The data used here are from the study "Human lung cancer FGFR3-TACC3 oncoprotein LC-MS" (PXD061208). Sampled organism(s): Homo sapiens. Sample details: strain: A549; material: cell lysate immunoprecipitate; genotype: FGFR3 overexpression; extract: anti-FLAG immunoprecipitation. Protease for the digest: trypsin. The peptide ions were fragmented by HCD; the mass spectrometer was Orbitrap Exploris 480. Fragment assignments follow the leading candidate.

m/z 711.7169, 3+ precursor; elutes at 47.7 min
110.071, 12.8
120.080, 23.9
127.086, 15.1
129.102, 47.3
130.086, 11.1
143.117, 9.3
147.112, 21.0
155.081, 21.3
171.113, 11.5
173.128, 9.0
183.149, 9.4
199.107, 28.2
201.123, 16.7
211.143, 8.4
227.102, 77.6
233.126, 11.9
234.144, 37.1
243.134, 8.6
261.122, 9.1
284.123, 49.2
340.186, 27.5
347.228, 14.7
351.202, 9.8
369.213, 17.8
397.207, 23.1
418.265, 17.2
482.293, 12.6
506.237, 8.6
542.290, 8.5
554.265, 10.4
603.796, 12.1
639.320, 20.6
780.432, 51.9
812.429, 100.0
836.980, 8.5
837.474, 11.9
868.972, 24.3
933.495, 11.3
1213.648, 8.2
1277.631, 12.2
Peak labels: 147.112: y1+ +K; 234.144: y2+ +S; 347.228: y3+ +L; 418.265: y4+ +A; 812.429: y14++; 868.972: y15++ +I; 933.495: y16++ +E; 171.113: b2+ +LG; 397.207: b4+ +PE; 129.102: y1-H2O+; 130.086: y1-NH3+; 201.123: y4-NH3++; 780.432: y14-CH4SO++; 143.117: a2+; 369.213: a4+; 284.123: internal GPE; 340.186: internal PEI; 120.080: imm. F
Assignment: LGPEIPLAM[+15.9949]DRFPYVALSK (fairly high)
Formula: C99H157N23O27S | Calculated mass: 2132.1340 Da | Intensity explained: 61% | From protein: Alkaline phosphatase, placental type (ALPP, P05187) | Protein positions: 85-103 | Organism: Homo sapiens | Order not fixed by the main ion series: L1-G2, P6-V15